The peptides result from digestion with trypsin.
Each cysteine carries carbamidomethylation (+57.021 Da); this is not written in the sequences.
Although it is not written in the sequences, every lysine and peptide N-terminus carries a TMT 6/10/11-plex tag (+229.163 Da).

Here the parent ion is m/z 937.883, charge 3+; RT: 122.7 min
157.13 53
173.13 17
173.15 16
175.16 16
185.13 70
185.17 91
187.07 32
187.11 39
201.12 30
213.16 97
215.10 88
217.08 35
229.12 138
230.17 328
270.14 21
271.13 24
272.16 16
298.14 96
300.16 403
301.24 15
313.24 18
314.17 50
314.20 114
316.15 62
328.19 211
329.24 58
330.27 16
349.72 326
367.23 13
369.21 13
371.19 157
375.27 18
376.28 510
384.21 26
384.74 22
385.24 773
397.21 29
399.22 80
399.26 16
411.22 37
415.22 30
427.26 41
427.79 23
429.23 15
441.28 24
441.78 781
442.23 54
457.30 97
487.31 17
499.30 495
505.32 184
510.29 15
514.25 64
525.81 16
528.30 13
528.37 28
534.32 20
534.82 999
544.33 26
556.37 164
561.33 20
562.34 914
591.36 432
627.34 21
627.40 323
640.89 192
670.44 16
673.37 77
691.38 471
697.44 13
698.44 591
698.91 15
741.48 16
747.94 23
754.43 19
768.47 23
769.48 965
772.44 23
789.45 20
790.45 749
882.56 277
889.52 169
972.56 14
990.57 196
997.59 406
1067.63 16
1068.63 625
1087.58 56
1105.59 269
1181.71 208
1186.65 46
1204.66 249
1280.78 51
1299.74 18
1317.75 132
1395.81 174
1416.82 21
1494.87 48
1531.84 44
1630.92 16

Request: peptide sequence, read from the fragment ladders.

The neutral mass of the precursor (m/z 937.883, 3+) is 2810.627 Da.

y ions: C-terminus first, starting mass water plus a proton (19.018):
y1 376.28: +357.26 = K(+229.16)
y2 505.32: +129.04 = E
y3 562.34: +57.02 = G
y4 691.38: +129.04 = E
y5 790.45: +99.07 = V
y6 889.52: +99.07 = V
y7 990.57: +101.05 = T
y8 1105.59: +115.02 = D
y9 1204.66: +99.07 = V
y10 1317.75: +113.09 = L/I
y11 1416.82: +99.07 = V
y12 1531.84: +115.02 = D
y13 1630.92: +99.08 = V
How far from the last y ion to MH+? 1180.71 = unidentified residues

For the b series, read from the N-terminus and start from a proton (1.007):
b1 329.24: +328.23 = V with the terminal +229.16
b2 457.30: +128.06 = Q
b3 556.37: +99.07 = V
b4 627.40: +71.03 = A
b5 698.44: +71.04 = A
b6 769.48: +71.04 = A
b7 882.56: +113.08 = L/I
b8 997.59: +115.03 = D
b9 1068.63: +71.04 = A
b10 1181.71: +113.08 = L/I
b11 1280.78: +99.07 = V
b12 1395.81: +115.03 = D
b13 1494.87: +99.06 = V

Spectrum assigned to VQVAAAIDALVDVIVDTVVEGEK (calc. 2810.605 Da). The steps do not tell L from I, so the letters chosen there are not shown by the ladders.

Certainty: firm
Matched peaks: b6 769.48, y3 562.34, y5 790.45, b9 1068.63, b5 698.44, y1 376.28, y4 691.38, b8 997.59, internal AID 300.16, intact tag 230.17, b4 627.40, b7 882.56, y8 1105.59, y9 1204.66, internal LVD 328.19, b10 1181.71, y7 990.57, y2 505.32, b12 1395.81, y6 889.52, b3 556.37, internal AAID 371.19, internal ID 229.12, y10 1317.75, internal LV 213.16, b2 457.30, internal VDT-18 298.14, internal LV-28 185.17, internal VD 215.10, internal DALV 399.22, y4-18 673.37, internal AI 185.13, internal VDT 316.15, b1 329.24, y8-18 1087.58, internal AI-28 157.13, b11 1280.78, internal VDV 314.17, b13 1494.87, y9-18 1186.65, y12 1531.84, internal LVDV 427.26, internal VD-28 187.11, internal DT 217.08, internal DA 187.07, internal VDTV 415.22, internal TV 201.12, a3 528.37, y3-18 544.33, y5-18 772.44, y11 1416.82, y10-18 1299.74, internal TV-28 173.13, y2-18 487.31, a6 741.48, a5 670.44, y13 1630.92, a1 301.24, internal IVDT 429.23, y7-18 972.56